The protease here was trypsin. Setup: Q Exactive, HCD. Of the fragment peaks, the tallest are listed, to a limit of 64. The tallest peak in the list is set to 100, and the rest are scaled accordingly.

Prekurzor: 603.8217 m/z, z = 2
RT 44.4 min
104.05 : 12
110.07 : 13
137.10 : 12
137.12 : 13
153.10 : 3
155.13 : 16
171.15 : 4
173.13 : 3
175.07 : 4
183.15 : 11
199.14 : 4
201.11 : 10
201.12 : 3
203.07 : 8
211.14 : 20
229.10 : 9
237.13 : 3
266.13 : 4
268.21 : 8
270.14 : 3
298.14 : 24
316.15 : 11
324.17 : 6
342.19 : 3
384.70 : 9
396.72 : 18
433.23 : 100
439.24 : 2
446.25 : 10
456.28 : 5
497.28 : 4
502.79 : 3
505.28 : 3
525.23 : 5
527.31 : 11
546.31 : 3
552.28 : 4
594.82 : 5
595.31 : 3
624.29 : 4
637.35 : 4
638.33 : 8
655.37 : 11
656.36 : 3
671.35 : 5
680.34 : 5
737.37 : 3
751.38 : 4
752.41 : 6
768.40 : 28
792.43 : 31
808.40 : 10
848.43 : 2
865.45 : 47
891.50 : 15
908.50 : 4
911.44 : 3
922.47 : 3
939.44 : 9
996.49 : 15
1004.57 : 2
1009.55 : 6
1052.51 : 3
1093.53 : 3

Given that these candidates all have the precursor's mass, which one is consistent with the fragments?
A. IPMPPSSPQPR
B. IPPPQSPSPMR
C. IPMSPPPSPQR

A; IPMPPSSPQPR.

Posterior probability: 99%
Annotated peaks:
- 104.05: imm. M
- 175.07: internal SS
- 183.15: a2
- 201.11: internal PM-CO
- 211.14: b2
- 229.10: internal PM
- 324.17: b3-H2O
- 342.19: b3
- 384.70: y7^2
- 433.23: y8^2
- 439.24: b4
- 497.28: y4
- 594.82: p-H2O^2
- 595.31: p-NH3^2
- 671.35: y6
- 751.38: y7-NH3
- 768.40: y7
- 848.43: y8-NH3
- 865.45: y8
- 996.49: y9